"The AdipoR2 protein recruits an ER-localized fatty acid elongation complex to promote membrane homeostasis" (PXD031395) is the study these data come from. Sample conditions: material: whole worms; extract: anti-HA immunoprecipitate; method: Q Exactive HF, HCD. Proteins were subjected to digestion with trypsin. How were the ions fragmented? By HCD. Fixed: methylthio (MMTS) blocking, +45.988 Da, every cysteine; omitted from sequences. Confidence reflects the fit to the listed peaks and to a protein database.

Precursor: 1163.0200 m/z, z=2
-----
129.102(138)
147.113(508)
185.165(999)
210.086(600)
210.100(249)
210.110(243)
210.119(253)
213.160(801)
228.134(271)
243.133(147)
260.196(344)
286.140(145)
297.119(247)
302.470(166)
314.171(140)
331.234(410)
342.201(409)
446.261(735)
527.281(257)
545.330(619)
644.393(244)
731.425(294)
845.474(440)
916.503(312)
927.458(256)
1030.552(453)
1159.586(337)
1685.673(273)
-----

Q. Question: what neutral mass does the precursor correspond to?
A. From (m/z − 1.00728) × 2 we get 2324.025 Da.

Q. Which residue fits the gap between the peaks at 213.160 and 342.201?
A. The spacing of 129.041 matches glutamate (E), whose residue mass is 129.043.

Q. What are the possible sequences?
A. VLEAGGLDCDM[+15.9949]ENANSVVDALK
Match confidence: 99%

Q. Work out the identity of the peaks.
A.
* 129.102 = y1-H2O
* 147.113 = y1
* 185.165 = a2
* 213.160 = b2
* 228.134 = int GGL
* 243.133 = int LE
* 260.196 = y2
* 286.140 = int GLD
* 314.171 = int LEA
* 331.234 = y3
* 342.201 = b3
* 446.261 = y4
* 527.281 = b6
* 545.330 = y5
* 644.393 = y6
* 731.425 = y7
* 845.474 = y8
* 916.503 = y9
* 1030.552 = y10
* 1159.586 = y11
* 1685.673 = y15

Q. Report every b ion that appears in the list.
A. b2, b3 and b6.

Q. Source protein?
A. Large ribosomal subunit protein P2 (rplp-2.1, O01504, Caenorhabditis elegans), residues 26 to 47.

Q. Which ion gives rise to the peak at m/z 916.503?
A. The ion observed at m/z 916.503 is y9. It represents the last 9 residues (ANSVVDALK), charge 1+.